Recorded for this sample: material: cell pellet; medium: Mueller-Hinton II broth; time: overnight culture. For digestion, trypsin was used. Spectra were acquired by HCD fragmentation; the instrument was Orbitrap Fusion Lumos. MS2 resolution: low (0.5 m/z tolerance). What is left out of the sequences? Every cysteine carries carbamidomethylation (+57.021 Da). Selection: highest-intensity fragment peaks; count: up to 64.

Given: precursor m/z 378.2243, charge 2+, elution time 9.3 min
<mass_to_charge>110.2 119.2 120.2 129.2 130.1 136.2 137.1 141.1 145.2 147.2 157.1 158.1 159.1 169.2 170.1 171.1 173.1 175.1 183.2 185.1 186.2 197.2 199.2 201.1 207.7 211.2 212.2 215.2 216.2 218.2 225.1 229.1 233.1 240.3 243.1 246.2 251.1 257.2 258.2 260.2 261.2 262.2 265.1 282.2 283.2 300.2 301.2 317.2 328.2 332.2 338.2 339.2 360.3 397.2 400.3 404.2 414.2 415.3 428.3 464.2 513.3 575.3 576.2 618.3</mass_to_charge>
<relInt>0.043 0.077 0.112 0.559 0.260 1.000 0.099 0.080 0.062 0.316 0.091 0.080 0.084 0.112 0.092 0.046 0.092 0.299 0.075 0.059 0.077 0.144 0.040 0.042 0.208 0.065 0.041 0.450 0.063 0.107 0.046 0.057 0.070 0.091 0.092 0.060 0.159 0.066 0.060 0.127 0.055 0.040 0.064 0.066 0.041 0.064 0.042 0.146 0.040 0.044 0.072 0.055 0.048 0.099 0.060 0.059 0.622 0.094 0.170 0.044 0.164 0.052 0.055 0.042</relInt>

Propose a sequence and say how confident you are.
EIVPAAR (prob. 99%)

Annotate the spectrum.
[(157.1, "y1-H2O"), (175.1, "y1"), (207.7, "y4²⁺"), (215.2, "a2"), (225.1, "b2-H2O"), (229.1, "y2-NH3"), (243.1, "b2"), (246.2, "y2"), (317.2, "y3"), (397.2, "y4-NH3"), (414.2, "y4"), (415.3, "y4 M+1"), (513.3, "y5")]

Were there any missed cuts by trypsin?
None present.

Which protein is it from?
Dipeptidyl carboxypeptidase (dcp, P24171), residues 303 to 309.